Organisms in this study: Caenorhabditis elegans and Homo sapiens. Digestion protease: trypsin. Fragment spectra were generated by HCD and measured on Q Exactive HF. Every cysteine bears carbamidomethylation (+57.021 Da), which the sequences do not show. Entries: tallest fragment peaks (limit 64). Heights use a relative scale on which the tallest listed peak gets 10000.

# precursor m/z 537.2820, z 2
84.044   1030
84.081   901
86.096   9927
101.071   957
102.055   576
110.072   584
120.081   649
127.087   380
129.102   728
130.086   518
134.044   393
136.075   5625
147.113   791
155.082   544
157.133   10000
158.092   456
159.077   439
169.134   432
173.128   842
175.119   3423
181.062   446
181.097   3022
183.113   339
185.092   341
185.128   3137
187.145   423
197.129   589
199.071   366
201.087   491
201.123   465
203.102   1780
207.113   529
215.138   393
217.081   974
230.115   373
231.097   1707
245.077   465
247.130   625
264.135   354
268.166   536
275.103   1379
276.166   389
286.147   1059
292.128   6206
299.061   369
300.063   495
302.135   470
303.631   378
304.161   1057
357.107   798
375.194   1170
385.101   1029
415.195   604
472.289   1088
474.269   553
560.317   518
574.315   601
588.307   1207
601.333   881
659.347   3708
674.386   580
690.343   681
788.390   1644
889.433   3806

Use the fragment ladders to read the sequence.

The precursor at m/z 537.2820, charge 2+, has a neutral mass of 1072.549 Da.

y-ion ladder, read starting at the C-terminus, from H2O plus a proton (19.018):
y1 175.119: +156.101 = R
y2 304.161: +129.042 = E
y3 375.194: +71.033 = A
y4 474.269: +99.075 = V
y5 588.307: +114.038 = N
y6 659.347: +71.040 = A
y7 788.390: +129.043 = E
y8 889.433: +101.043 = T
From: last y ion; to: whole peptide (MH+); difference: 184.12 = tentatively A + L/I, order unknown

The steps fix <184.12>TEANVAER, where a mass stands for residues that they leave open.

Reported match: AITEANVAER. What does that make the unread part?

AI weighs 184.121, for the gap of 184.12.
Whole peptide: calculated 1072.551 Da, measured 1072.549.

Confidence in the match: 0.99
Annotated peaks: a2 at 157.133; imm L/I at 86.096; y8 at 889.433; y6 at 659.347; y1 at 175.119; b2 at 185.128; int. TE-CO at 203.102; int. TE at 231.097; y7 at 788.390; y5 at 588.307; y3 at 375.194; y2-H2O at 286.147; y2 at 304.161; imm E-H2O at 84.044; int. IT-H2O at 197.129; imm E at 102.055; y4 at 474.269; b3-H2O at 268.166; int. EA at 201.087; int. TEA at 302.135; y1-NH3 at 158.092; int. IT-CO at 187.145; int. IT at 215.138